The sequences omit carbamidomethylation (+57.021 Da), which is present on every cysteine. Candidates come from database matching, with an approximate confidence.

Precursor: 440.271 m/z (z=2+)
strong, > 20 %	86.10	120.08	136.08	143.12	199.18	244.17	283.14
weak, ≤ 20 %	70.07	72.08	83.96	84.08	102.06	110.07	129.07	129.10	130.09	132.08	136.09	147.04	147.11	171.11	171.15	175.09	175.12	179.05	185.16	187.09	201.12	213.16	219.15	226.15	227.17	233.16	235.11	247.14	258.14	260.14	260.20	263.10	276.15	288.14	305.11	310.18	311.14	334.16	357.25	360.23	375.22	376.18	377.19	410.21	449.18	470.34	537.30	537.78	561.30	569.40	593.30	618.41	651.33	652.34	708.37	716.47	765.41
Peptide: YFVLIPK
Posterior probability: 0.99
Not ruled out: none close
Modifications: none
Monoisotopic mass: 878.5266 Da
Intensity explained: 76%
Protein match: Ku domain-containing protein (PSYICH_LOCUS2976, A0A9P0G8Q2)
Position in protein: 366-372
Neutral mass: 878.527 Da
Assigned peaks:
ion	m/z
P immonium	70.07
V immonium	72.08
K-17 immonium	84.08
L/I immonium	86.10
F immonium	120.08
y_1-18	129.10
y_1-17	130.09
Y immonium	136.08
y_1	147.11
internal VL-28	185.16
internal LI-28	199.18
internal VL	213.16
internal FV-28	219.15
y_2-18	226.15
internal LI	227.17
y_2	244.17
internal FV	247.14
a_2	283.14
b_2	311.14
y_3	357.25
internal FVL	360.23
b_3	410.21
y_4	470.34
y_5	569.40
y_6	716.47

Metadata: Sample source (organism): Psylliodes chrysocephalus. Digestion protease: trypsin. Acquisition: HCD on Q Exactive.